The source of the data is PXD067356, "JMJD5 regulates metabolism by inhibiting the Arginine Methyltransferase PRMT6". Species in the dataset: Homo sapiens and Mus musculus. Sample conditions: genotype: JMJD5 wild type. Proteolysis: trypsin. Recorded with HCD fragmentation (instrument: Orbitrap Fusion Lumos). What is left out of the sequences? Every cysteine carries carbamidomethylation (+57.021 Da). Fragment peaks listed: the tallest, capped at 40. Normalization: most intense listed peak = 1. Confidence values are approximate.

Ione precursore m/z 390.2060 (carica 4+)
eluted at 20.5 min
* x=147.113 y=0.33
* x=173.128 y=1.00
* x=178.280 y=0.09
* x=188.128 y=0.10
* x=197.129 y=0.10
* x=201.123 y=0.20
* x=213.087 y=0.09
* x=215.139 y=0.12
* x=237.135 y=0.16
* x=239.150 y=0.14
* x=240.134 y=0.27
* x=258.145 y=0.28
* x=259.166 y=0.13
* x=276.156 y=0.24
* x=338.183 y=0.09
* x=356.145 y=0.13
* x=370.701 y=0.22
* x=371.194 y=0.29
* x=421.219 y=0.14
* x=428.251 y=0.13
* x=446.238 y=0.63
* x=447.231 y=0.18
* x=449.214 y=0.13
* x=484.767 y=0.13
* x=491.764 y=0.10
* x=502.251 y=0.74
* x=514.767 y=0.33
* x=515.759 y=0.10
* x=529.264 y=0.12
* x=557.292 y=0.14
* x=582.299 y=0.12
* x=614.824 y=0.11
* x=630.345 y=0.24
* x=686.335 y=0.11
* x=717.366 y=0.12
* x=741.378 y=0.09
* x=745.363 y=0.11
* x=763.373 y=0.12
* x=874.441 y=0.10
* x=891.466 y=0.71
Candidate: TVETVHPVRDNYK
Certainty: 90%
Monoisotopic mass: 1556.7947 Da
Precursor error: +0.1 ppm
Explained intensity: 43%
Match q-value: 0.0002
Neutral mass: 1556.795 Da
Peak identities: {"y1": 147.11, "y7": 891.47, "y7++": 446.24, "y8++": 514.77, "y10++": 614.82, "b2": 201.12, "y7-NH3": 874.44, "a2": 173.13, "internal TVH": 338.18, "internal PVRDN": 582.30, "internal PVRDNY": 745.36}